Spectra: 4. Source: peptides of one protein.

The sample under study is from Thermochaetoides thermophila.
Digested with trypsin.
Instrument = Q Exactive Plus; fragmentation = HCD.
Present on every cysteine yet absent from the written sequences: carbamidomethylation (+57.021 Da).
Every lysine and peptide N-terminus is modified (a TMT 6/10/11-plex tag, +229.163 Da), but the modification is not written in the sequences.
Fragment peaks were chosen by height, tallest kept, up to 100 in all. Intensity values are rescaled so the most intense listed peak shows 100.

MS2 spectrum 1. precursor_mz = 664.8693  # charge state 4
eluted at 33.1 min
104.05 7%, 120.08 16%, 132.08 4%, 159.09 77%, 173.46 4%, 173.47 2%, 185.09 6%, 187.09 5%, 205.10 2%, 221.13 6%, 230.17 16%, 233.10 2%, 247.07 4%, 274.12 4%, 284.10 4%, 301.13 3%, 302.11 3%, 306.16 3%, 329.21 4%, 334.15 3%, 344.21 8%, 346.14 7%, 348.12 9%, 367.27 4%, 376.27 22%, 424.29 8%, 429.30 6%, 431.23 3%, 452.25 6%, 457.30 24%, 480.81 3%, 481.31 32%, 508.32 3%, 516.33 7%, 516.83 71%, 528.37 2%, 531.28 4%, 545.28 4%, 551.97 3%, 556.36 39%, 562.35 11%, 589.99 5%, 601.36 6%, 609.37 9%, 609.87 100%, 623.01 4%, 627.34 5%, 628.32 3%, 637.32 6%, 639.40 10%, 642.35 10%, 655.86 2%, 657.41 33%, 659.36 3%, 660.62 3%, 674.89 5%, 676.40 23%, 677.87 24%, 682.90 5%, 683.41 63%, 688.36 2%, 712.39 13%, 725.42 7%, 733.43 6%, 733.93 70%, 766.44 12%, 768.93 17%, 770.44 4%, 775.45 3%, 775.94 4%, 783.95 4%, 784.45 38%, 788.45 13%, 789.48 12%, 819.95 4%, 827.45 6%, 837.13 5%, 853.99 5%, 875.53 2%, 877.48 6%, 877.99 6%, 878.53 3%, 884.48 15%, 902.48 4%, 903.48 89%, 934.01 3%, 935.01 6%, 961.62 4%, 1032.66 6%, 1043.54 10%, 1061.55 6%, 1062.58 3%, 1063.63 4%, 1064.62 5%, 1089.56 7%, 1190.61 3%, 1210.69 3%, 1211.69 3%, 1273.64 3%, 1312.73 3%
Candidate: NIVTMDWTTFWANNKK, 0.99
Interpreted peaks:
- y1, 376.27
- y2^2+, 367.27
- y3^2+, 424.29
- y4, 961.62
- y4^2+, 481.31
- y5, 1032.66
- y5^2+, 516.83
- y6^2+, 609.87
- y7^2+, 683.41
- y8^2+, 733.93
- y9^2+, 784.45
- y11^2+, 935.01
- b1, 344.21
- b2, 457.30
- b3, 556.36
- b4, 657.41
- b5, 788.45
- b6, 903.48
- b7, 1089.56
- b8, 1190.61
- y5-NH3^2+, 508.32
- y6-NH3^2+, 601.36
- y7-NH3^2+, 674.89
- y8-NH3^2+, 725.42
- y9-H2O^2+, 775.45
- y9-NH3^2+, 775.94
- b4-H2O, 639.40
- b5-H2O, 770.44
- b9-H2O, 1273.64
- a2, 429.30
- a3, 528.37
- internal TM-CO, 205.10
- internal TM, 233.10
- internal MD, 247.07
- internal DW-CO, 274.12
- internal DW, 302.11
- internal FW-CO, 306.16
- internal FW, 334.15
- internal TMD, 348.12
- M immonium, 104.05
- F immonium, 120.08
- W immonium, 159.09
- whole tag, 230.17

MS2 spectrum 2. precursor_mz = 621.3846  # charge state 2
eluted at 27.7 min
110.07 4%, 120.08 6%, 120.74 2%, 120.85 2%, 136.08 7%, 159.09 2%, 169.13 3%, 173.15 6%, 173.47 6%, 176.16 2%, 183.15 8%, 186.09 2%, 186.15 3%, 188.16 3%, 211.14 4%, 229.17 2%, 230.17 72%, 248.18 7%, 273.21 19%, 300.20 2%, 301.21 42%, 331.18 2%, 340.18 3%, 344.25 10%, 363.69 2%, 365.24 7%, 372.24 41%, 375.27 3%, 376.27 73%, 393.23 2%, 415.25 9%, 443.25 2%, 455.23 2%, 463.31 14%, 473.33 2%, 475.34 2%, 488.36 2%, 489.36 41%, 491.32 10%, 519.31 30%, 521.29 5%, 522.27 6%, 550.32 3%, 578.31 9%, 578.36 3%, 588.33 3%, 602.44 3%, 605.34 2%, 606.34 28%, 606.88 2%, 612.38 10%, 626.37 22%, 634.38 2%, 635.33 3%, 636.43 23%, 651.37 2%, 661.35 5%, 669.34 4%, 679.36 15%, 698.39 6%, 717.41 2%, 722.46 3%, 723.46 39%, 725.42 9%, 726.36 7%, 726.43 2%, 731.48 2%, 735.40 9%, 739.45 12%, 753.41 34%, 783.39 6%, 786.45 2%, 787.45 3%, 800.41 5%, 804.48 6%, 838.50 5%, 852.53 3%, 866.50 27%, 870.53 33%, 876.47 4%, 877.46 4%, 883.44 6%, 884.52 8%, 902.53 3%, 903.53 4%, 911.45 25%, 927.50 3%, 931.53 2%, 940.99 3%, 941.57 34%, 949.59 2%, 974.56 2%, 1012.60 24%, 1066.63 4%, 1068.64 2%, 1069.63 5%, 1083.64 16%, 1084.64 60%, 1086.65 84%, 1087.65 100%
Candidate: AAFSFIK, 0.99
Interpreted peaks:
- y1, 376.27
- y2, 489.36
- y3, 636.43
- y4, 723.46
- y5, 870.53
- y6, 941.57
- b1, 301.21
- b2, 372.24
- b3, 519.31
- b4, 606.34
- b5, 753.41
- b6, 866.50
- b4-H2O, 588.33
- b5-H2O, 735.40
- a1, 273.21
- a2, 344.25
- a3, 491.32
- a5, 725.42
- a6, 838.50
- p-H2O^2+, 612.38
- F immonium, 120.08
- whole tag, 230.17

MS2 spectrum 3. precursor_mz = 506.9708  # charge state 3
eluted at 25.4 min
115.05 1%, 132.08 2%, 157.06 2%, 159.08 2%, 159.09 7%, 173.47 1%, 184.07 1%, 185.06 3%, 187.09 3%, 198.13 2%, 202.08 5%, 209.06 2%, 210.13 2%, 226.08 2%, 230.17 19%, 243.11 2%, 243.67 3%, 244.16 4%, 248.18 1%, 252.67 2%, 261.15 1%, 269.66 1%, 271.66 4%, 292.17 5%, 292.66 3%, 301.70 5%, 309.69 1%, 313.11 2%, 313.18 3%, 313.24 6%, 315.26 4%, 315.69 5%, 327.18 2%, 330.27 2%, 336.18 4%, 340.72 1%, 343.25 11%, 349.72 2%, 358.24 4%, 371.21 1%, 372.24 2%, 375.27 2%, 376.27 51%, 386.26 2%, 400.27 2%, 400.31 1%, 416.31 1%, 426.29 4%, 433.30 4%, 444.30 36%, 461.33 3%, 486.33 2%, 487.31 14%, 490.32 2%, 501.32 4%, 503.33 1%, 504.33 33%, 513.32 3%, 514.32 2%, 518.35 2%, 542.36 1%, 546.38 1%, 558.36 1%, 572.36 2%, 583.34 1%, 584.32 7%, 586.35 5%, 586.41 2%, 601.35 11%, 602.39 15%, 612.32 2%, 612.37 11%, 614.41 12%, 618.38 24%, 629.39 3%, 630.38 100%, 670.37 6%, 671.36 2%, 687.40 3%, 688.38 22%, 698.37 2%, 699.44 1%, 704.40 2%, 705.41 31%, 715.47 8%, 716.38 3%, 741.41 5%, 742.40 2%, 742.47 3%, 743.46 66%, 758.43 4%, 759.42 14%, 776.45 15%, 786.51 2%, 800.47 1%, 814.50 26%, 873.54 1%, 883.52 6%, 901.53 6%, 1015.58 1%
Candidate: ITWLASNQK, 0.99
Interpreted peaks:
- y1, 376.27
- y2, 504.33
- y2^2+, 252.67
- y3, 618.38
- y3^2+, 309.69
- y4, 705.41
- y5, 776.45
- b1, 343.25
- b2, 444.30
- b3, 630.38
- b4, 743.46
- b5, 814.50
- b6, 901.53
- b7, 1015.58
- y2-H2O, 486.33
- y2-NH3, 487.31
- y2-NH3^2+, 244.16
- y3-NH3, 601.35
- y4-H2O, 687.40
- y4-NH3, 688.38
- y5-H2O, 758.43
- y5-NH3, 759.42
- b2-H2O, 426.29
- b3-H2O, 612.37
- b6-H2O, 883.52
- a1, 315.26
- a2, 416.31
- a3, 602.39
- a4, 715.47
- a5, 786.51
- a6, 873.54
- internal AS, 159.08
- internal SN-H2O, 184.07
- internal SN, 202.08
- internal NQ, 243.11
- internal WLA, 371.21
- W immonium, 159.09
- whole tag, 230.17

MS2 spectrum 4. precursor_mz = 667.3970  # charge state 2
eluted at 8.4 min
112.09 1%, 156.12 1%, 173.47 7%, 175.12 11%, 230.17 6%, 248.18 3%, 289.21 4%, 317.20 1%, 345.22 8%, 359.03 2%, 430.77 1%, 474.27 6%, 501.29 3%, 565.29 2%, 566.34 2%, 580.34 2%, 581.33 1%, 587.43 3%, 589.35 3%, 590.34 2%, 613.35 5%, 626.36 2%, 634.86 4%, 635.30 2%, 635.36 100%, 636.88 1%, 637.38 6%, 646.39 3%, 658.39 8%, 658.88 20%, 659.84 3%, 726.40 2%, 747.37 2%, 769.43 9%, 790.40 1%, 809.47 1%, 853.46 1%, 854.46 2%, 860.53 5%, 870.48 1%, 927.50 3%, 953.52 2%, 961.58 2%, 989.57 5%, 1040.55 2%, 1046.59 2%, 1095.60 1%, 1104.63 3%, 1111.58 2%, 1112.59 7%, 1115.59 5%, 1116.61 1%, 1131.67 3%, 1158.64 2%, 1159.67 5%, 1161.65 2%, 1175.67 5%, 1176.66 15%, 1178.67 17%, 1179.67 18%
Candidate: KGSEEGLR, 0.98
Interpreted peaks:
- y1, 175.12
- y3, 345.22
- y4, 474.27
- y7, 747.37
- b1, 587.43
- b4, 860.53
- b4^2+, 430.77
- b5, 989.57
- b6, 1046.59
- b7, 1159.67
- b7^2+, 580.34
- a5, 961.58
- a7, 1131.67
- p-H2O^2+, 658.39
- p-NH3^2+, 658.88
- R-NH3 immonium, 112.09
- whole tag, 230.17

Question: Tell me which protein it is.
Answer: glutamate--tRNA ligase (CTHT_0024950, G0S5P0, Chaetomium thermophilum).

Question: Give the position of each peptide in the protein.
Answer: AAFSFIK (58-64), KGSEEGLR (252-259), NIVTMDWTTFWANNKK (408-423), ITWLASNQK (534-542).

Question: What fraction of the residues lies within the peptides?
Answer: They cover 40 of 637 residues (6%).